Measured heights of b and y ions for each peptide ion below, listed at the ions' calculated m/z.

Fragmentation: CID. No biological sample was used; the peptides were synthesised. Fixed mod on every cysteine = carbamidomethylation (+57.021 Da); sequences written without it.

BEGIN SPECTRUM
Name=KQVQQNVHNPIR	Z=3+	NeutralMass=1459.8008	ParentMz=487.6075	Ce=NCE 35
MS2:
[175.119, 5] [y1]
[178.618, 1] [b3^2+]
[193.132, 1] [y3^2+]
[242.648, 1] [b4^2+]
[257.161, 2] [b2]
[288.203, 1] [y2]
[306.677, 1] [b5^2+]
[318.682, 10] [y5^2+]
[356.229, 5] [b3]
[363.698, 3] [b6^2+]
[368.217, 4] [y6^2+]
[385.256, 26] [y3]
[413.233, 6] [b7^2+]
[425.238, 3] [y7^2+]
[481.762, 100] [b8^2+]
[499.299, 25] [y4]
[538.783, 22] [b9^2+]
[553.297, 9] [y9^2+]
[587.310, 3] [b10^2+]
[602.831, 51] [y10^2+]
[612.346, 2] [b5]
[636.358, 32] [y5]
[643.852, 10] [b11^2+]
[666.860, 46] [y11^2+]
[726.389, 6] [b6]
[735.426, 3] [y6]
[825.458, 8] [b7]
[849.469, 2] [y7]
[962.517, 1] [b8]
[977.528, 2] [y8]
[1105.586, 2] [y9]
[1173.612, 1] [b10]
END SPECTRUM

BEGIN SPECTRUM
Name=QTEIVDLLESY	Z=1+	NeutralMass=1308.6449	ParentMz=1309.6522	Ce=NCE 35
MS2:
[398.156, 1] [y3]
[472.240, 4] [b4]
[511.240, 2] [y4]
[571.309, 9] [b5]
[624.324, 3] [y5]
[686.336, 16] [b6]
[739.351, 7] [y6]
[799.420, 42] [b7]
[838.419, 7] [y7]
[912.504, 63] [b8]
[951.503, 5] [y8]
[1041.546, 100] [b9]
[1080.546, 3] [y9]
[1128.578, 96] [b10]
[1181.594, 1] [y10]
END SPECTRUM

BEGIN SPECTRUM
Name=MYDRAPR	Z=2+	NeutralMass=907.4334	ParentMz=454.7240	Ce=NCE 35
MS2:
[175.119, 12] [y1]
[250.159, 100] [y4^2+]
[272.172, 16] [y2]
[283.623, 1] [b4^2+]
[295.111, 5] [b2]
[307.672, 7] [y5^2+]
[343.209, 20] [y3]
[367.668, 1] [b6^2+]
[389.204, 8] [y6^2+]
[410.138, 3] [b3]
[499.310, 3] [y4]
[566.239, 11] [b4]
[614.337, 3] [y5]
[637.276, 9] [b5]
[734.329, 6] [b6]
[777.400, 1] [y6]
END SPECTRUM

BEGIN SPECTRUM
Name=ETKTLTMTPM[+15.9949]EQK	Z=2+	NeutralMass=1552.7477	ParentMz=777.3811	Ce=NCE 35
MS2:
[231.098, 1] [b2]
[275.171, 6] [y2]
[359.193, 6] [b3]
[375.179, 1] [y6^2+]
[404.214, 3] [y3]
[440.699, 1] [y7^2+]
[460.240, 8] [b4]
[491.223, 3] [y8^2+]
[502.260, 6] [b9^2+]
[551.249, 3] [y4]
[573.324, 18] [b5]
[598.289, 4] [y10^2+]
[640.299, 2] [b11^2+]
[648.302, 51] [y5]
[662.336, 39] [y11^2+]
[674.372, 7] [b6]
[704.328, 9] [b12^2+]
[712.860, 100] [y12^2+]
[749.350, 74] [y6]
[805.412, 9] [b7]
[880.390, 28] [y7]
[906.460, 13] [b8]
[981.438, 67] [y8]
[1003.513, 2] [b9]
[1094.522, 29] [y9]
[1150.548, 4] [b10]
[1195.570, 40] [y10]
[1279.591, 11] [b11]
[1323.665, 1] [y11]
[1407.649, 8] [b12]
[1424.712, 1] [y12]
END SPECTRUM

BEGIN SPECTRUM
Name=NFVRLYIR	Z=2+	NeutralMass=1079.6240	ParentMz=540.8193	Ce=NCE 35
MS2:
[175.119, 38] [y1]
[259.148, 1] [b4^2+]
[262.119, 18] [b2]
[288.203, 10] [y2]
[315.690, 1] [b5^2+]
[361.187, 19] [b3]
[397.221, 3] [b6^2+]
[410.264, 15] [y6^2+]
[451.266, 21] [y3]
[483.798, 13] [y7^2+]
[517.288, 18] [b4]
[564.350, 47] [y4]
[630.372, 10] [b5]
[720.452, 2] [y5]
[793.436, 39] [b6]
[819.520, 6] [y6]
[906.520, 100] [b7]
[966.588, 3] [y7]
END SPECTRUM